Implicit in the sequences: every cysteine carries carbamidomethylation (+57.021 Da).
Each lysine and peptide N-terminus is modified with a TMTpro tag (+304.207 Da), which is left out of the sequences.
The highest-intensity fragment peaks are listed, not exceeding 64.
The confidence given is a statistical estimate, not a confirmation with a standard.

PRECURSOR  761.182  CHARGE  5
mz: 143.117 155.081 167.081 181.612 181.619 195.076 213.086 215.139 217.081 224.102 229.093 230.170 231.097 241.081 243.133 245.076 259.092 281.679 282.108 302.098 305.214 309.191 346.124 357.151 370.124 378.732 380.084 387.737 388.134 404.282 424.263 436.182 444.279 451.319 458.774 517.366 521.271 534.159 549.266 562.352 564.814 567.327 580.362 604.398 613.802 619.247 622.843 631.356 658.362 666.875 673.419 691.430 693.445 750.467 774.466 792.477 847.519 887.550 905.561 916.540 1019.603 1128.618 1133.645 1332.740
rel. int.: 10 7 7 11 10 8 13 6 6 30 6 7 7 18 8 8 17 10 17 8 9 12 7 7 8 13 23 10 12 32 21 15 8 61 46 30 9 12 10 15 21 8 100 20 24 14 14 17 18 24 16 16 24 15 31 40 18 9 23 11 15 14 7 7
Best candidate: VLSSTINNQAVETDEGIEEEIPDS(ph)PGIEK, 0.99
Chemical formula: C147[13C]14H264N35[15N]4O63P
Calculated monoisotopic mass: 3800.8742 Da
Share of listed intensity explained: 75%
Backbone bonds with an ion: 15 of 28
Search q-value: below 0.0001
From protein: Rho GTPase-activating protein 12 (ARHGAP12, Q8IWW6)
Annotation:
451.32,y1
580.36,y2
693.45,y3
750.47,y4
847.52,y5
424.26,y5²⁺
613.80,y8²⁺
404.28,b1
517.37,b2
604.40,b3
691.43,b4
792.48,b5
905.56,b6
1019.60,b7
1133.65,b8
1332.74,b10
562.35,y2-H2O
281.68,y2-H2O²⁺
916.54,y6-H3PO4
458.77,y6-H3PO4²⁺
1128.62,y8-H3PO4
564.81,y8-H3PO4²⁺
673.42,b4-H2O
774.47,b5-H2O
887.55,b6-H2O
155.08,PG internal
213.09,PD internal
215.14,TI internal
217.08,TD internal
229.09,NN internal
231.10,ET internal
241.08,EE-H2O internal
243.13,IE internal
245.08,DE internal
259.09,EE internal
302.10,DEG internal
346.12,ETD internal
357.15,NNQ internal
370.12,EEE-H2O internal
380.08,PDS(ph) internal
388.13,EEE internal
534.16,PDS(ph)PG internal
305.21,whole tag

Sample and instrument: The sample analysed here came from Homo sapiens. The sample: strain: RPE1; material: cells; tmt mix: wild type and Cdh1 mutant, barasertib and untreated. Proteins were subjected to digestion with trypsin. Instrument: Orbitrap Eclipse, HCD.